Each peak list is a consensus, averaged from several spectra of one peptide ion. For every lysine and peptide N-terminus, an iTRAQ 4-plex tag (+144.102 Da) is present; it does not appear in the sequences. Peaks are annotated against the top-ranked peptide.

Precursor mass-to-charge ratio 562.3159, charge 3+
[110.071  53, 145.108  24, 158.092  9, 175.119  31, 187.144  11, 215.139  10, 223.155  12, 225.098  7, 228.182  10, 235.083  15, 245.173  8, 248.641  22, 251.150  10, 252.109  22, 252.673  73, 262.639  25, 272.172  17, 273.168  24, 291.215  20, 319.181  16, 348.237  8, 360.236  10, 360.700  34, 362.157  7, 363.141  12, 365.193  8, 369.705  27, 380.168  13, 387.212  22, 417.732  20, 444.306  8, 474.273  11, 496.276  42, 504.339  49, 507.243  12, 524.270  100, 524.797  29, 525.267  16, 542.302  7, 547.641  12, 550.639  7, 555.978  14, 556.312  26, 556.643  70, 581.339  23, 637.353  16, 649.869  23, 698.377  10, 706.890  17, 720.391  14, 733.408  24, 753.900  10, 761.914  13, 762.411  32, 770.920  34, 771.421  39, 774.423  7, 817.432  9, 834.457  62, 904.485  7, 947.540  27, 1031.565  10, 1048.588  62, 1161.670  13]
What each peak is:
y1 +R 175.12
y3 +KG 504.34
y3²⁺ 252.67
y5 +ND 733.41
y6 +T 834.46
y6²⁺ 417.73
y7 +I 947.54
y7²⁺ 474.27
y8 +T 1048.59
y8²⁺ 524.80
y9 +I 1161.67
y9²⁺ 581.34
y10²⁺ +H 649.87
y11²⁺ +N 706.89
b1 +Q 273.17
b2 +N 387.21
b3 +H 524.27
b3²⁺ 262.64
b4 +I 637.35
b4²⁺ 319.18
b5²⁺ +T 369.71
y1-NH3 158.09
y6-NH3 817.43
y8-NH3 1031.57
y11-NH3²⁺ 698.38
b3-NH3 507.24
b5-H2O 720.39
b5-H2O²⁺ 360.70
a1 245.17
a3 496.28
parent-H2O³⁺ 556.31
parent-NH3³⁺ 556.64
internal-IT-CO 187.14
internal-IT 215.14
internal-HI-CO 223.16
internal-HI 251.15
internal-NH 252.11
internal-NHI 365.19
immonium H 110.07
cleaved tag 145.11
b3 isotope 525.27
Ranking:
1. QNHITITNDKGR (confident)
Chemical formula: C65[13C]6H121N23[15N]2O22; Monoisotopic mass: 1683.9260 Da; Intensity explained: 77%; Residues the ladder does not order: N8-D9, K10-G11

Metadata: The specimen is from Plasmodium falciparum. Ions fragmented via HCD.